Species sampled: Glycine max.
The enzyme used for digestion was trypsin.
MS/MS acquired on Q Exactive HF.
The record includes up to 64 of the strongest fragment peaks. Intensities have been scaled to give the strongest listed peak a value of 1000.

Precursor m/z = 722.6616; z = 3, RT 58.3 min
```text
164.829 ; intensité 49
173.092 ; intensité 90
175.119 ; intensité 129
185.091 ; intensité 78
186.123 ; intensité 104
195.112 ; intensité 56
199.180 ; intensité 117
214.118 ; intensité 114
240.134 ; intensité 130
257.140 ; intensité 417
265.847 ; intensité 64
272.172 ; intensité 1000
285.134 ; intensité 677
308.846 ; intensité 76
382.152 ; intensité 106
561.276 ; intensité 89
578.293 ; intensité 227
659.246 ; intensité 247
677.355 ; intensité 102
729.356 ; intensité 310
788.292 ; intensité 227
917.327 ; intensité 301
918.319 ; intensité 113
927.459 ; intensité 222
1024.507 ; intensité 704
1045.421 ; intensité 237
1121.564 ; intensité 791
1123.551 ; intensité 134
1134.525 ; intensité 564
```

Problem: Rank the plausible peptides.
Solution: HFDGSDEEKPPSYVSTNTR - very high, 99%

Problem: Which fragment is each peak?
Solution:
175.12,y1
185.09,int PS
195.11,int PP
257.14,a2
285.13,b2
382.15,b3-H2O
561.28,y10++
578.29,y5
659.25,b6
677.36,y6
788.29,b7
917.33,b8
927.46,y8
1024.51,y9
1045.42,b9
1121.56,y10

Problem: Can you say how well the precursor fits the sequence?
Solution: From the calculated m/z, 722.6627, an error of -1.5 ppm follows.

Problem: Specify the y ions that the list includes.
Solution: y1, y5, y6, y8, y9 and y10.

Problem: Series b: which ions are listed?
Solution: b2, b6, b7, b8 and b9.